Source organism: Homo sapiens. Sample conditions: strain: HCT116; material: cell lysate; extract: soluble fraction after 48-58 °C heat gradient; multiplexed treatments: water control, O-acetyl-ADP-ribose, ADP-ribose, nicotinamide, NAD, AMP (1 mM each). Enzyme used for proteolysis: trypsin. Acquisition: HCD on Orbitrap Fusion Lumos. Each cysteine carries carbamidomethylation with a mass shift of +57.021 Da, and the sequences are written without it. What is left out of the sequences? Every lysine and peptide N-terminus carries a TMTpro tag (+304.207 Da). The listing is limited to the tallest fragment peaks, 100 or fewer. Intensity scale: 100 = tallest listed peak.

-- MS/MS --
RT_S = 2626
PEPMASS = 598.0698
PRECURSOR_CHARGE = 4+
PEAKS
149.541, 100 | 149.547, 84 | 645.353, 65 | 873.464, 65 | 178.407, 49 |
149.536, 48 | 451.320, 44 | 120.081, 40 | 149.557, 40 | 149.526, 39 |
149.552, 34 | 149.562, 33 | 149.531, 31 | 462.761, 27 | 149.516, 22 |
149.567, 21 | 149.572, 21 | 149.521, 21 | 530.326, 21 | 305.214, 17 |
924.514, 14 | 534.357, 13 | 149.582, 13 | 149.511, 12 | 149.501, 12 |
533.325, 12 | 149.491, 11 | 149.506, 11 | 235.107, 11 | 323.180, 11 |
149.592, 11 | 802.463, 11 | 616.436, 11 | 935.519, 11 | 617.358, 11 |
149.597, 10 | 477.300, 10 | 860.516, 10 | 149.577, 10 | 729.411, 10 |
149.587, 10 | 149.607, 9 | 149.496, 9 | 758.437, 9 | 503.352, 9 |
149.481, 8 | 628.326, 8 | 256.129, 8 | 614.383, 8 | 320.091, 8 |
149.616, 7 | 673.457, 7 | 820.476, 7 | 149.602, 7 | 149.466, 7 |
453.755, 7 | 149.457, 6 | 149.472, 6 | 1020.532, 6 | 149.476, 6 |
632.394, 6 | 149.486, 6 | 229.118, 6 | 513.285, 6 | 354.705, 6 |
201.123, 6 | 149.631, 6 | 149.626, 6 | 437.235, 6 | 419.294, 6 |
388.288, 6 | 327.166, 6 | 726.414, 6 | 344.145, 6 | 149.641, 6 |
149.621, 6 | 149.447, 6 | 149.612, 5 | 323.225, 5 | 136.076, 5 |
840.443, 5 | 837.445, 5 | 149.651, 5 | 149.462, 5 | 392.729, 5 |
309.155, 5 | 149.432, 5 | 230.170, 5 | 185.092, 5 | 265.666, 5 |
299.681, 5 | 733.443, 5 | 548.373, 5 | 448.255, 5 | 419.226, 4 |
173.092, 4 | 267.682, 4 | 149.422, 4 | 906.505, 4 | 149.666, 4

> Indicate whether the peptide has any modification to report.
Yes, oxidation on M15.

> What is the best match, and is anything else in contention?
PQDIDFATTATPTQM(ox)K
ID confidence: 0.99

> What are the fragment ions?
b3 at 645.353, b5 at 873.464, y1 at 451.320, immonium F at 120.081, y5^2 at 462.761, b2 at 530.326, tag ion at 305.214, y5 at 924.514, y2-CH4SO at 534.357, a3 at 617.358, y5-CH4SO at 860.516, b4 at 758.437, b3-NH3 at 628.326, y5-H2O^2 at 453.755, b6 at 1020.532, y6^2 at 513.285, int. PTQ at 327.166, y3 at 726.414, int. DID at 344.145, int. PTQ-H2O at 309.155, y2^2 at 299.681, y2-CH4SO^2 at 267.682, y5-H2O at 906.505

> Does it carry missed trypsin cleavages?
Count: 0.

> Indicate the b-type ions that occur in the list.
b2, b3, b4, b5 and b6.

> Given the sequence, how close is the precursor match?
That is an error of +0.4 ppm, since the calculated m/z is 598.0696.

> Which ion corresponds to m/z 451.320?
The signal at m/z 451.320 is annotated y1: the last residue (K), charge 1+.